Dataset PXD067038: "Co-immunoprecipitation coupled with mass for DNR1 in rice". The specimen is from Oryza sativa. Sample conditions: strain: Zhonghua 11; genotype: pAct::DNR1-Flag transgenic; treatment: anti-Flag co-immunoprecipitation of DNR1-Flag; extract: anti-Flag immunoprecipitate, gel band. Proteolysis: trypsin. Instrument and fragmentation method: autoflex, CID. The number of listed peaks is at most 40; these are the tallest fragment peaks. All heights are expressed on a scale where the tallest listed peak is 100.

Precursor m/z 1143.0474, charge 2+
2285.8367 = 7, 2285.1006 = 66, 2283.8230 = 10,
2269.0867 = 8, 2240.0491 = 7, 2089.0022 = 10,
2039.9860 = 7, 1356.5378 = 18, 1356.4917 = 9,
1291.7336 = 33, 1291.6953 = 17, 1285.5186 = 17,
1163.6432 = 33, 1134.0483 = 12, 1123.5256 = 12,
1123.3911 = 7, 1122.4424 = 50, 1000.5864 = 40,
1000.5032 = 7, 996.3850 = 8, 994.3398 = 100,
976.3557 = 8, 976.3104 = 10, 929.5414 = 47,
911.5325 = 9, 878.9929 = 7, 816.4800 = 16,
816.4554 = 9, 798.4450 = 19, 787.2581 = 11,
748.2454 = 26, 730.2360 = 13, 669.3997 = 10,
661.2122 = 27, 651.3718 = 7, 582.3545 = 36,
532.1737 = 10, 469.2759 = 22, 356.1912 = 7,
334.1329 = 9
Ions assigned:
| m/z | ion |
|---|---|
| 334.13 | y4 |
| 994.34 | y10 |
| 1122.44 | y11 |
| 1285.52 | y12 |
| 1356.54 | y13 |
| 356.19 | b3 |
| 469.28 | b4 |
| 582.35 | b5 |
| 669.40 | b6 |
| 816.46 | b7 |
| 929.54 | b8 |
| 1000.59 | b9 |
| 1163.64 | b10 |
| 1291.73 | b11 |
| 651.37 | b6-18 |
| 798.45 | b7-18 |
| 911.53 | b8-18 |
| 1134.05 | parent-18^2+ |
| 532.17 | PPGC[Trioxidation]E internal |
| 661.21 | PPGC[Trioxidation]EE internal |
Sequence: QVQLISFIAYKPPGC[Trioxidation]EESGGN
Certainty: likely